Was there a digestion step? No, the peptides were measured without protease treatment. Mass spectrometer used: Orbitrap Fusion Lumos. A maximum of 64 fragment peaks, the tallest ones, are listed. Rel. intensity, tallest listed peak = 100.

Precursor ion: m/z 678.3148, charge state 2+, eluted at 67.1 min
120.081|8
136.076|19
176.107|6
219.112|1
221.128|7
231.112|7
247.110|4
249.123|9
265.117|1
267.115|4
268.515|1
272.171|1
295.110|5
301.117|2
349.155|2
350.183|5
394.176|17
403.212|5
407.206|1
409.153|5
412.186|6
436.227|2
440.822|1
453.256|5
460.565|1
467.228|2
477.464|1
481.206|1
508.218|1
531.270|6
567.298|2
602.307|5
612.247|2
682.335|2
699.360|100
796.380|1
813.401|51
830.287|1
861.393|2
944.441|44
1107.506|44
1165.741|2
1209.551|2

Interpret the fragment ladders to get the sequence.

Neutral precursor mass: 1354.615 Da, from m/z 678.3148 at charge 2+.

y ladder, read from the C-terminal end, beginning with water plus a proton (19.018):
y2 247.110: +228.092 = a gap, perhaps D + L/I, or E + V, or M + P, or N + N
y3 403.212: +156.102 = R
y4 531.270: +128.058 = Q
y5 602.307: +71.037 = A
y6 699.360: +97.053 = P
y7 813.401: +114.041 = N
y8 944.441: +131.040 = M
y9 1107.506: +163.065 = Y
Step from the last y ion to MH+: 248.12 = a gap, perhaps F + T

Reading from the N-terminal end, the b series starts at a proton (1.007):
b2 249.123: +248.116 = a gap, perhaps F + T
b3 412.186: +163.063 = Y

So far the sequence reads <248.116>YMNPAQR<228.092>, with masses in place of the unread parts.

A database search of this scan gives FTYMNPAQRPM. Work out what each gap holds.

- FT: calculated 248.116, observed 248.116
- PM: calculated 228.093, observed 228.092
Total: 1354.616 Da calculated, 1354.615 Da from the precursor.

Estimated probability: 0.99
Explained peaks: Imm-F = 120.081 | Imm-Y = 136.076 | a2 = 221.128 | b2-H2O = 231.112 | y2 = 247.110 | b2 = 249.123 | int(TY) = 265.117 | int(YM-CO) = 267.115 | int(YM) = 295.110 | y6^2 = 350.183 | b3-H2O = 394.176 | y3 = 403.212 | y7^2 = 407.206 | int(YMN) = 409.153 | b3 = 412.186 | int(PAQR) = 453.256 | y4 = 531.270 | y5 = 602.307 | y6-NH3 = 682.335 | y6 = 699.360 | y7-NH3 = 796.380 | y7 = 813.401 | y8 = 944.441 | y9 = 1107.506